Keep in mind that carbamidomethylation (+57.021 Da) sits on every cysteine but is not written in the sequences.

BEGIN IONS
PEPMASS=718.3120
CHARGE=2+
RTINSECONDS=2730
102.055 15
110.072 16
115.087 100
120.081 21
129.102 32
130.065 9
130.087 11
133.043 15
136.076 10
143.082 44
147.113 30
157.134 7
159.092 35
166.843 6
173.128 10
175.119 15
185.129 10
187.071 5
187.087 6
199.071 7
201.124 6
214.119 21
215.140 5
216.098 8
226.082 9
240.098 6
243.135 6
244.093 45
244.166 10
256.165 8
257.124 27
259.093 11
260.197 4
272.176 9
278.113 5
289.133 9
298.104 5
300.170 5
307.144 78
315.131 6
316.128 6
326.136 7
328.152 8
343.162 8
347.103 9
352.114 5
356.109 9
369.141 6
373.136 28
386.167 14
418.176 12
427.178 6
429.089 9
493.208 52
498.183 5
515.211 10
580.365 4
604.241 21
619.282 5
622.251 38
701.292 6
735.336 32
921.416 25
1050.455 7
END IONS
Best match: [Carbamyl]-VNEEWLEGECK
Match probability: 99%
PTMs: carbamylation on the N-terminus
Formula: C60H90N16O23S
Monoisotopic mass: 1434.6085 Da
Error: +0.6 ppm
Explained intensity: 76%
Cleavages seen: 9 of 10
Organism: Homo sapiens
Marked peaks: 147.113 [y(1)]; 307.144 [y(2)]; 493.208 [y(4)]; 622.251 [y(5)]; 735.336 [y(6)]; 921.416 [y(7)]; 1050.455 [y(8)]; 143.082 [b(1)]; 257.124 [b(2)]; 386.167 [b(3)]; 515.211 [b(4)]; 701.292 [b(5)]; 129.102 [y(1)-H2O]; 130.087 [y(1)-NH3]; 289.133 [y(2)-H2O]; 418.176 [y(3)-H2O]; 604.241 [y(5)-H2O]; 240.098 [b(2)-NH3]; 369.141 [b(3)-NH3]; 498.183 [b(4)-NH3]; 115.087 [a(1)]; 187.071 [int EG]; 215.140 [int LE-CO]; 216.098 [int NE-CO]; 226.082 [int NE-H2O]; 243.135 [int LE]; 244.093 [int NE]; 259.093 [int EE]; 272.176 [int WL-CO]; 300.170 [int WL]; 316.128 [int EW]; 347.103 [int GEC]; 373.136 [int NEE]; 102.055 [imm(E)]; 133.043 [imm(C(cam))]; 159.092 [imm(W)]

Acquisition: The material is from Homo sapiens. Experimental condition: clinical group: histologically normal; time: adult; material: monocytes; extract: basic reversed-phase peptide fractionation; method: basic reversed-phase fractionation, LTQ Orbitrap Velos; fraction: 10. The protease here was trypsin. Frag. method: HCD.